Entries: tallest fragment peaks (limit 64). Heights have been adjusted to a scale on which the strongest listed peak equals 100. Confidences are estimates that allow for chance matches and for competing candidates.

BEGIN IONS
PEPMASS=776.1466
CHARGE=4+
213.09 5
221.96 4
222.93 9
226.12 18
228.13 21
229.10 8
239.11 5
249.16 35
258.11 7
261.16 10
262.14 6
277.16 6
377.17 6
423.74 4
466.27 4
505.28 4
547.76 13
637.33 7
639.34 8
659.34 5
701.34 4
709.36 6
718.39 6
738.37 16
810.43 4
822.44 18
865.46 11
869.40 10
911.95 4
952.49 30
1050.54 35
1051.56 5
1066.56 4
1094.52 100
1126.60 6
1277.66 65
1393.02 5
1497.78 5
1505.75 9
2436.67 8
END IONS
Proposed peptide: YIESIHAQALKENPSVNLPQMTFLDDK
Confidence: 90%
Formula: C138H217N35O44S; Calculated monoisotopic mass: 3100.5539 Da; Error: +1.1 ppm; Intensity explained: 47%; Bond coverage: 9 of 26; Taxon: Nitrososphaera viennensis; Order not fixed by the main ion series: Y1-I2, E3-L10, K11-N13, P14-L18, P19-Q20, F23-L24, D26-K27
Fragment assignments:
mz,ion
1094.52,y_9
249.16,a_2
228.13,internal NL
226.12,internal PQ
738.37,y_6
547.76,y_9++
869.40,y_7
637.33,y_5
262.14,y_2
377.17,y_3
1126.60,b_10
277.16,b_2
1497.78,b_13
659.34,y_17+++

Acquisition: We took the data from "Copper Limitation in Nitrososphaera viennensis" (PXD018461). The sample comes from Nitrososphaera viennensis EN76. Sample details: strain: EN76; material: cells; treatment: copper limitation (TETA chelator); time: 13 days; extract: TRIzol protein extract. enzyme=trypsin. Source instrument: Q Exactive Plus. These are deconvoluted peaks, so an ion of higher charge, the precursor included, can appear at its 1+ m/z.